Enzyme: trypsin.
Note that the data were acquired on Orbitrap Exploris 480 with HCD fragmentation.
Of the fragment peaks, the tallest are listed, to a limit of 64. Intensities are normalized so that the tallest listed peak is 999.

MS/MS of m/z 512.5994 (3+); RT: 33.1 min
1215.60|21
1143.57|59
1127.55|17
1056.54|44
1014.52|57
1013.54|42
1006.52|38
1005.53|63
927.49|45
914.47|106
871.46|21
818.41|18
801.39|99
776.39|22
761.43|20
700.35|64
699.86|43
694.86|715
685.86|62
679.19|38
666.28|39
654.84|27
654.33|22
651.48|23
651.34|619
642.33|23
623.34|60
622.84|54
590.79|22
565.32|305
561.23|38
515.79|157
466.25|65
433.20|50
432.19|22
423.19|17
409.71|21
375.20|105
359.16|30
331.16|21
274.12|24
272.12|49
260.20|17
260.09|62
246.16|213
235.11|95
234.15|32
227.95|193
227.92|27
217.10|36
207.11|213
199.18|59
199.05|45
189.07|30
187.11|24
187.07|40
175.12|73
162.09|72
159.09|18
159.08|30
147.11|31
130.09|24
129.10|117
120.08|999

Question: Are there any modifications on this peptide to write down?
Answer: No, none to report.

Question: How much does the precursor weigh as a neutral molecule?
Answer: First m/z − 1.00728, then × 3: 1534.776 Da.

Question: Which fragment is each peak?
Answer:
  175.12 y1
  246.16 y2
  375.20 y3
  818.41 y7
  409.71 y7 2+
  466.25 y8 2+
  515.79 y9 2+
  565.32 y10 2+
  622.84 y11 2+
  651.34 y12 2+
  694.86 y13 2+
  235.11 b2
  801.39 y7-NH3
  914.47 y8-NH3
  1013.54 y9-NH3
  642.33 y12-H2O 2+
  685.86 y13-H2O 2+
  217.10 b2-H2O
  274.12 b3-H2O
  1143.57 b11-H2O
  207.11 a2
  260.09 SGD internal
  272.12 GDV internal
  359.16 SGDV internal
  120.08 imm. F
  623.34 y11 2+ isotope

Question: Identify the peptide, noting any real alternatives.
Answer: {"FSGDVVLTARDEAR": "99%"}

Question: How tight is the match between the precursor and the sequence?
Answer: Calc. m/z 512.5986, error +1.6 ppm.

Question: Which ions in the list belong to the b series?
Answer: b2.

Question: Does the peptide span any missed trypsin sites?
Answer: n = 1; after R10.

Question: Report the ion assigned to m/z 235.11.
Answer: The ion b2 gives the peak at m/z 235.11; it corresponds to the first 2 residues (FS), charge 1+.